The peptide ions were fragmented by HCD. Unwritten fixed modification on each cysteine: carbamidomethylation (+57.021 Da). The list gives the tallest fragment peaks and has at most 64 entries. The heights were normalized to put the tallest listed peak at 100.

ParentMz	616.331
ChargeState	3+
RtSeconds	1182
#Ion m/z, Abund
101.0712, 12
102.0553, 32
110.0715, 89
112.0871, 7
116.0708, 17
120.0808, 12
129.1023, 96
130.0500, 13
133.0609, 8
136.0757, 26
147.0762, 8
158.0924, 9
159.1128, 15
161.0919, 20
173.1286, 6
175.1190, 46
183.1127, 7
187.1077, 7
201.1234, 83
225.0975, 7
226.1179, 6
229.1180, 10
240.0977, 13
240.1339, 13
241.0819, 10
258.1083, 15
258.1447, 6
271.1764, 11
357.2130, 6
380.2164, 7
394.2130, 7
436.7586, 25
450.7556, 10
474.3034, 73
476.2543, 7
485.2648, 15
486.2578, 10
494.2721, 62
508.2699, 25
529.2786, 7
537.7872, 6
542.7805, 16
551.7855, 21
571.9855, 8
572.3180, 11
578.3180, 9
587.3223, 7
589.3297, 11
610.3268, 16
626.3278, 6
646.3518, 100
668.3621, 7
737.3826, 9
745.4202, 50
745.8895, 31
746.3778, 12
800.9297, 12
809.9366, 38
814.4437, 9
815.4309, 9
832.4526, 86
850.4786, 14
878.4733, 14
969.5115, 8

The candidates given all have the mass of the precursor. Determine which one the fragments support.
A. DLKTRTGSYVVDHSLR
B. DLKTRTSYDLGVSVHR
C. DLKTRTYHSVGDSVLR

DLKTRTYHSVGDSVLR, candidate C. Matched fragment ions of the b and y series: 6 for A, 5 for B and 14 for C.

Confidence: 99%
Interpreted peaks: 110.0715 [Imm-H], 112.0871 [Imm-R-NH3], 136.0757 [Imm-Y], 158.0924 [y1-NH3], 159.1128 [SV-CO internal], 175.1190 [y1], 187.1077 [SV internal], 201.1234 [a2], 225.0975 [HS internal], 229.1180 [b2], 271.1764 [y2-NH3], 357.2130 [b3], 474.3034 [y4], 476.2543 [y9-H2O^2+], 508.2699 [b8^2+], 542.7805 [b9-H2O^2+], 551.7855 [b9^2+], 589.3297 [y5], 610.3268 [precursor-H2O^3+], 646.3518 [y6], 737.3826 [y13-NH3^2+], 745.4202 [y7], 745.8895 [y13^2+], 800.9297 [y14-H2O^2+], 809.9366 [y14^2+], 814.4437 [y8-H2O], 815.4309 [y8-NH3], 832.4526 [y8], 850.4786 [a7], 878.4733 [b7], 969.5115 [y9]